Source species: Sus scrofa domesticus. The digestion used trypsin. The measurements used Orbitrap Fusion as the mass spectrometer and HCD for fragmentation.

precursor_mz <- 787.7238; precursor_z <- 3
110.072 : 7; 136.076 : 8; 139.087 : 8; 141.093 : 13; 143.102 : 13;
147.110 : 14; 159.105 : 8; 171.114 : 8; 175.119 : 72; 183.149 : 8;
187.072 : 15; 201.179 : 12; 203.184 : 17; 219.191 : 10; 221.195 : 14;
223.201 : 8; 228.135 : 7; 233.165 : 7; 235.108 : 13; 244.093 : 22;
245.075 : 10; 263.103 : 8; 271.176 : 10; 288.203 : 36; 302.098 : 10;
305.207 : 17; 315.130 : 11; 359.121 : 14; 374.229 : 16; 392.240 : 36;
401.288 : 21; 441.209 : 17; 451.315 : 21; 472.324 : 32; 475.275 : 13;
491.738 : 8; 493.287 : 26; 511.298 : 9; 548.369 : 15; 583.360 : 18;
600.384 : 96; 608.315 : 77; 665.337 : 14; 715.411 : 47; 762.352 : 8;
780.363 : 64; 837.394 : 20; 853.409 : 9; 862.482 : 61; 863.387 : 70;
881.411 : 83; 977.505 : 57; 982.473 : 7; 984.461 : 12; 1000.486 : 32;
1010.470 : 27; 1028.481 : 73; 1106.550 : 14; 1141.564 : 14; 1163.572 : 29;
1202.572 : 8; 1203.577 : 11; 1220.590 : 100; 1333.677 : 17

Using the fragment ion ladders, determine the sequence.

A precursor at m/z 787.7238 with charge 3+ means a neutral mass of 2360.150 Da.

Beginning at water plus a proton (19.018), read the y ions from the C-terminus:
y1 175.119: +156.101 = R
y2 288.203: +113.084 = L/I
y3 401.288: +113.085 = L/I
y4 472.324: +71.036 = A
y5 600.384: +128.060 = Q
y6 715.411: +115.027 = D
y7 862.482: +147.071 = F
y8 977.505: +115.023 = D
y9 1106.550: +129.045 = E
y10 1163.572: +57.022 = G
y11 1220.590: +57.018 = G
y12 1333.677: +113.087 = L/I
Going from the last y ion to the whole peptide (MH+): 1027.48 = unidentified residues

The b-ion series, read from the N-terminus, with a start of 1.007 (one proton):
b1 392.240: +391.233 = S with the terminal +304.21
b2 493.287: +101.047 = T
b3 608.315: +115.028 = tentatively D
b4 665.337: +57.022 = G
b5 780.363: +115.026 = D
b6 881.411: +101.048 = T
b7 1028.481: +147.070 = F
b8 1141.564: +113.083 = L/I

Putting the steps together: [iTRAQ8plex]-ST[115.028 Da]GDTFLGGEDFDQALLR. This is not a full sequence. Mass does not tell L from I, so L stands for either.

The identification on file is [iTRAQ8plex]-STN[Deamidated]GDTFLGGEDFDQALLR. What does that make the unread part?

N[Deamidated] weighs 115.027, for the gap of 115.028.
Total: 2360.144 Da calculated, 2360.150 Da from the precursor.

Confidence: very strong
Peaks accounted for: 1220.59 is y11; 600.38 is y5; 881.41 is b6; 608.32 is b3; 1028.48 is b7; 175.12 is y1; 780.36 is b5; 862.48 is y7; 977.51 is y8; 715.41 is y6; 288.20 is y2; 392.24 is b1; 1000.49 is a7; 472.32 is y4; 1163.57 is y10; 1010.47 is b7-H2O; 493.29 is b2; 244.09 is internal DQ; 401.29 is y3; 583.36 is y5-NH3; 1333.68 is y12; 187.07 is internal GE; 359.12 is internal GGED; 665.34 is b4; 1141.56 is b8; 1106.55 is y9; 235.11 is internal DF-CO; 475.28 is b2-H2O; 315.13 is internal DQA; 1203.58 is y11-NH3; 302.10 is internal GED; 245.08 is internal ED; 271.18 is y2-NH3; 263.10 is internal DF; 762.35 is b5-H2O; 171.11 is internal LG; 1202.57 is y11-H2O; 228.14 is internal LGG